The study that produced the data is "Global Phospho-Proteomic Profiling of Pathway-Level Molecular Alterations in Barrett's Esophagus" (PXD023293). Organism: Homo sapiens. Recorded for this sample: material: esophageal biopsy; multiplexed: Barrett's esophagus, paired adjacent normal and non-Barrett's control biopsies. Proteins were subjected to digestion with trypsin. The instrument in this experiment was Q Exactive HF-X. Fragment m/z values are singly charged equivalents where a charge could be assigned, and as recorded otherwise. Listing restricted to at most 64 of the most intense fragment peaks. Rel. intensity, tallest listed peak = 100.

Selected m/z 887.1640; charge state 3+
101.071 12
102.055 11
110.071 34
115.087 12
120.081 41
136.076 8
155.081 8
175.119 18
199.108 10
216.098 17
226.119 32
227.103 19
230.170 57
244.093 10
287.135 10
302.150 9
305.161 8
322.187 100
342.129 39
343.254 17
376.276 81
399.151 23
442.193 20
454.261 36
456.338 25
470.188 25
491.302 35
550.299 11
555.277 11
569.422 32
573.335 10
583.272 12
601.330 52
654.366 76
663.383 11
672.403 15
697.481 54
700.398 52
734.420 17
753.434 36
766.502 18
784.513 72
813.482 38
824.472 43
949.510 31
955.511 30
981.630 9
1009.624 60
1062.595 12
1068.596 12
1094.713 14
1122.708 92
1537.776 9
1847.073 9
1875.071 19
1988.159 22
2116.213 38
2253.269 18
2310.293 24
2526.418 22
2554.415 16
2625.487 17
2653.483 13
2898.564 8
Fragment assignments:
  101.071 Imm-Q
  102.055 Imm-E
  136.076 Imm-Y
  230.170 whole tag
  244.093 int DGA
  342.129 int PED
  343.254 b(1)
  376.276 y(1)
  399.151 int PEDG
  456.338 b(2)
  470.188 int PEDGA
  491.302 y(2)
  569.422 b(3)
  583.272 int PEDGAL
  654.366 y(3)
  697.481 b(4)
  753.434 y(4)
  766.502 b(5)-H2O
  784.513 b(5)
  824.472 y(5)
  955.511 y(6)
  981.630 a(7)
  1009.624 b(7)
  1068.596 y(7)
  1094.713 a(8)
  1122.708 b(8)
  1537.776 y(12)
Interpretation: (+229.16)-ILLQSPQLPEDGALMAVYDK(+229.16) (confident)
Elemental formula: C115[13C]8H201N25[15N]2O35S; Theoretical neutral mass: 2658.4708 Da; Error: -0.2 ppm; Intensity explained: 52%; Cleavages seen: 14 of 19; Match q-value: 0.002; Protein: Mucin-6 (MUC6, Q6W4X9); Species: Homo sapiens; Neutral mass: 2658.470 Da; Peptide ends: one end was not made by the enzyme; Order not shown by the fragments: P6-Q7, P9-A13